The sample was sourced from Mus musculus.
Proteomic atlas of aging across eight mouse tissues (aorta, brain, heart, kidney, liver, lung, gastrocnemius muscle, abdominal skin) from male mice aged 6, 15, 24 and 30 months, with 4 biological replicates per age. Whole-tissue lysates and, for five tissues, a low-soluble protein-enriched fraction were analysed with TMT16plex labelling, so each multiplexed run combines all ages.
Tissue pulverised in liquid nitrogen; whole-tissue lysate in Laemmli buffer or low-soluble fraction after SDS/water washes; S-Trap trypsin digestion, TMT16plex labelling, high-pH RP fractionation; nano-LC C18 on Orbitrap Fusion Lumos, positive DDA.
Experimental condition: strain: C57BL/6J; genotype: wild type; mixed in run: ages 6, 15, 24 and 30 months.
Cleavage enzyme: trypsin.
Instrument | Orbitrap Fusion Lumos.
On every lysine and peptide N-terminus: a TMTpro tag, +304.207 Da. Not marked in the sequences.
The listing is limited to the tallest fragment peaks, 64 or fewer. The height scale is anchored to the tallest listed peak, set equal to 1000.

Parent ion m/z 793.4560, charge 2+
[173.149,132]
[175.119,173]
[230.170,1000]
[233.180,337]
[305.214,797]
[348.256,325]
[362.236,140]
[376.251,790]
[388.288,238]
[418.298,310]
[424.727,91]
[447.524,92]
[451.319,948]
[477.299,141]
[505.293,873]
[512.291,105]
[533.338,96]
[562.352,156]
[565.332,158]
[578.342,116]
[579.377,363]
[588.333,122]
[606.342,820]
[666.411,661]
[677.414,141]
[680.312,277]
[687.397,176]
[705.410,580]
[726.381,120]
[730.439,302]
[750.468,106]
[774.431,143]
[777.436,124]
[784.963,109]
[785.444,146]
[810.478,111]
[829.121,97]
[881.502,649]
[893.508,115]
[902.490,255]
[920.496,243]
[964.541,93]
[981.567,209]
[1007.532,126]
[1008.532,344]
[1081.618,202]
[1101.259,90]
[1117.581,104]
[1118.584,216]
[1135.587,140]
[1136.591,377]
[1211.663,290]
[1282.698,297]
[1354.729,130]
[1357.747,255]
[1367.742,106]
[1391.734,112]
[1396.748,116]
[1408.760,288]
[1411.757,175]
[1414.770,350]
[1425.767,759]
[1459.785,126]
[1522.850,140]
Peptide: AETVSQSQK
How sure: confident
Modifications: only the fixed ones; Molecular formula: C55[13C]14H118N14[15N]4O23; Calculated mass: 1584.8968 Da; Precursor error: +0.4 ppm; Explained intensity: 51%; Cleavages seen: 7 of 8; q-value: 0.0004; Source protein: MKIAA3013 protein (Scaf11, Q6ZPE9); Position in protein: 354-362; Species: Mus musculus; Measured neutral mass: 1584.897 Da; Order taken from the database: S5-Q6
Peaks accounted for: 451.319 = y1 +K, 579.377 = y2 +Q, 666.411 = y3 +S, 881.502 = y5 +SQ, 1081.618 = y7 +TV, 376.251 = b1 +A, 505.293 = b2 +E, 606.342 = b3 +T, 705.410 = b4 +V, 920.496 = b6 +SQ, 1007.532 = b7 +S, 1135.587 = b8 +Q, 562.352 = y2-NH3, 777.436 = y4-NH3, 588.333 = b3-H2O, 687.397 = b4-H2O, 774.431 = b5-H2O, 902.490 = b6-H2O, 1117.581 = b8-H2O, 348.256 = a1, 477.299 = a2, 578.342 = a3, 677.414 = a4, 305.214 = cleaved tag